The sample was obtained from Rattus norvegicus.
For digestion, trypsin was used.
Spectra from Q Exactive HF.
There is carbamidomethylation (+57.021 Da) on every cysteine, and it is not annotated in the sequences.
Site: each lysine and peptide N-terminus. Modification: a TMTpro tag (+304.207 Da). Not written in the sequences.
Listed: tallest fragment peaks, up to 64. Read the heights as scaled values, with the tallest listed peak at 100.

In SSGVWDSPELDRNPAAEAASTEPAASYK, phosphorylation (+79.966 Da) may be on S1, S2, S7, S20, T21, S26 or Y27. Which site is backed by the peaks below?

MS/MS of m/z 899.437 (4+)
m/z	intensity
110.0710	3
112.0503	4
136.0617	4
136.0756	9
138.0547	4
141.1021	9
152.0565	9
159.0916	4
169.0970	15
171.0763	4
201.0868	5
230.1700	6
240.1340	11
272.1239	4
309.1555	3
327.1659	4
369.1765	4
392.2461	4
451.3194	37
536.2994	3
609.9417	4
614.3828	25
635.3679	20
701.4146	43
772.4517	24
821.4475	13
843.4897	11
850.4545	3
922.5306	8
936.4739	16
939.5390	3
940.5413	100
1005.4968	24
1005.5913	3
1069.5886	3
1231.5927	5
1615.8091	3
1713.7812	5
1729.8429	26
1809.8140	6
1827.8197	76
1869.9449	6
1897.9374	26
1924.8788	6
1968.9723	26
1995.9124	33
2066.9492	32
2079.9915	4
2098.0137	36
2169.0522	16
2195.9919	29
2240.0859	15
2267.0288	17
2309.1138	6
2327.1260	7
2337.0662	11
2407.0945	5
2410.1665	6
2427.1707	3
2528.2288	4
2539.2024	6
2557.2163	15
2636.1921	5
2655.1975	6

The assignment to S7 agrees with b4 at 635.3679, b5 at 821.4475 and b6 at 936.4739, while the assignment to S2 does not. Evidence: b4 at 635.3679, b5 at 821.4475 and b6 at 936.4739. Fits S7. Does not fit S1. b13 at 1827.8197, b15 at 1995.9124 and b16 at 2066.9492 will fit S7 but will not fit S20. The site turns out to be S7: SSGVWDS[Phospho]PELDRNPAAEAASTEPAASYK.

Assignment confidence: 99%
Marked peaks: [(136.0756, "immonium Y"), (141.1021, "internal-PA-CO"), (159.0916, "immonium W"), (169.0970, "internal-PA"), (201.0868, "internal-AE"), (240.1340, "internal-PAA"), (272.1239, "internal-AAE"), (327.1659, "internal-PAAS"), (369.1765, "internal-PAAE"), (392.2461, "b1"), (451.3194, "y1"), (536.2994, "b3"), (614.3828, "y2"), (635.3679, "b4"), (701.4146, "y3"), (772.4517, "y4"), (821.4475, "b5"), (843.4897, "y5"), (922.5306, "y6-H2O"), (936.4739, "b6"), (940.5413, "y6"), (1005.4968, "b7-H3PO4"), (1069.5886, "y7"), (1231.5927, "b9-H3PO4"), (1615.8091, "b12-H3PO4"), (1713.7812, "b12"), (1729.8429, "b13-H3PO4"), (1809.8140, "b13-H2O"), (1827.8197, "b13"), (1897.9374, "b15-H3PO4"), (1924.8788, "b14"), (1968.9723, "b16-H3PO4"), (1995.9124, "b15"), (2066.9492, "b16"), (2098.0137, "b17-H3PO4"), (2169.0522, "b18-H3PO4"), (2195.9919, "b17"), (2240.0859, "b19-H3PO4"), (2267.0288, "b18"), (2327.1260, "b20-H3PO4"), (2407.0945, "b20-H2O"), (2557.2163, "b22-H3PO4"), (2655.1975, "b22")]